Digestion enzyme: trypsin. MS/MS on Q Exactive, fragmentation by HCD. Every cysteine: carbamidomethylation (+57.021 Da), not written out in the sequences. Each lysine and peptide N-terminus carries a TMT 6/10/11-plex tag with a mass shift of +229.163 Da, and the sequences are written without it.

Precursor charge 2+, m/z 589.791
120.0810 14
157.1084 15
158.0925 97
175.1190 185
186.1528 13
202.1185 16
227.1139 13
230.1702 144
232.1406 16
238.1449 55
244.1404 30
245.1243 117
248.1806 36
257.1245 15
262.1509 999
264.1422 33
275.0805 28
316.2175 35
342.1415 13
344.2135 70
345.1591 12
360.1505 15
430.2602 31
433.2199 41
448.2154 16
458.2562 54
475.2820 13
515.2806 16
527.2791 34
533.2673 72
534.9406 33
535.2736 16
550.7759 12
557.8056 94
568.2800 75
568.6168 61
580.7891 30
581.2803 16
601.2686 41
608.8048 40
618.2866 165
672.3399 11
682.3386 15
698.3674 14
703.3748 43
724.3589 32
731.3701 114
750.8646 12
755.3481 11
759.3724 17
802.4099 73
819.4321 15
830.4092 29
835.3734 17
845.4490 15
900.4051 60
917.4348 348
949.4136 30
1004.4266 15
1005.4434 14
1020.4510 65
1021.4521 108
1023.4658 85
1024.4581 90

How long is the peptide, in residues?
Residues: 8.

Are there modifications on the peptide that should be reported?
No, none.

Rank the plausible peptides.
NNCLADSR
Est. probability: 0.99
Also possible: none close

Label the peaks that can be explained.
y1-H2O at 157.1084, y1-NH3 at 158.0925, y1 at 175.1190, intact tag at 230.1702, y2-H2O at 244.1404, y2-NH3 at 245.1243, y2 at 262.1509, internal-NC at 275.0805, a1 at 316.2175, b1 at 344.2135, internal-CLA at 345.1591, y3-NH3 at 360.1505, a2 at 430.2602, y4 at 448.2154, b2 at 458.2562, parent-H2O++ at 580.7891, parent-NH3++ at 581.2803, b3 at 618.2866, a4 at 703.3748, b4 at 731.3701, b5 at 802.4099, y7 at 835.3734, b6-NH3 at 900.4051, b6 at 917.4348

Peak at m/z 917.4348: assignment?
m/z 917.4348 = b6; the first 6 residues (NNCLAD), charge 1+.

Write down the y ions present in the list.
y1, y2, y4 and y7.

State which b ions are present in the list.
b1, b2, b3, b4, b5 and b6.